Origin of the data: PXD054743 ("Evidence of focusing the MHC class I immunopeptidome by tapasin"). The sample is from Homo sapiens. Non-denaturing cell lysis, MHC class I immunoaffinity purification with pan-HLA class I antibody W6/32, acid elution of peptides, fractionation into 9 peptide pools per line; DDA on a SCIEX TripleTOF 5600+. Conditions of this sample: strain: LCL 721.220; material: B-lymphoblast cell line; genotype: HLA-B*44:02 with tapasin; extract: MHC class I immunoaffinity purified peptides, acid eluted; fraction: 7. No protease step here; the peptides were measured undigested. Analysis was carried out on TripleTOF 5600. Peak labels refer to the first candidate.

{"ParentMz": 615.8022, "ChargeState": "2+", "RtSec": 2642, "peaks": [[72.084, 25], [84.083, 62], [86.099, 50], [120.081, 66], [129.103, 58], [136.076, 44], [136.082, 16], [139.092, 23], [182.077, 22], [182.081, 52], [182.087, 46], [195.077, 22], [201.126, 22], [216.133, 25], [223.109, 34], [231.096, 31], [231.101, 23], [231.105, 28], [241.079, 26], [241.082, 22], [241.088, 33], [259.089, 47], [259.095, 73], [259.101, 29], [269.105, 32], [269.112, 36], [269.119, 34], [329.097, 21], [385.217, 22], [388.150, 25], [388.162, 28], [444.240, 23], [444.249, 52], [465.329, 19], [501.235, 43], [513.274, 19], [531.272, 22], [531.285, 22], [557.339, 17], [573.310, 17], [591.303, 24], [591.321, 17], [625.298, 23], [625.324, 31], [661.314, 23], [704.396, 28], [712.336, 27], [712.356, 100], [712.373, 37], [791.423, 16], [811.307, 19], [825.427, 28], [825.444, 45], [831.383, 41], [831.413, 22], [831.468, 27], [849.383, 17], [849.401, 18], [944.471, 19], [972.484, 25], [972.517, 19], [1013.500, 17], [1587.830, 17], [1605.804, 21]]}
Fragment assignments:
182.081 y1 +Y
269.112 y2 +S
625.324 y5 +KDI
712.356 y6 +S
825.427 y7 +L
972.517 y8 +F
259.095 b2 +EE
849.401 b7
241.082 b2-H2O
388.150 b3-H2O
501.235 b4-H2O
831.383 b7-H2O
944.471 b8-H2O
231.096 a2
444.249 internal LSKD
86.099 immonium L/I
120.081 immonium F
136.076 immonium Y
Assignment: EEFLSKDISY
Conf.: 99%
Modified residues: none
Explained intensity: 38%
Bonds covered: 7 of 9
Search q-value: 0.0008
Protein: Protein DBF4 homolog A (DBF4, Q9UBU7)
Protein's organism: Homo sapiens
Neutral mass: 1229.590 Da
Order taken from the database: K6-D7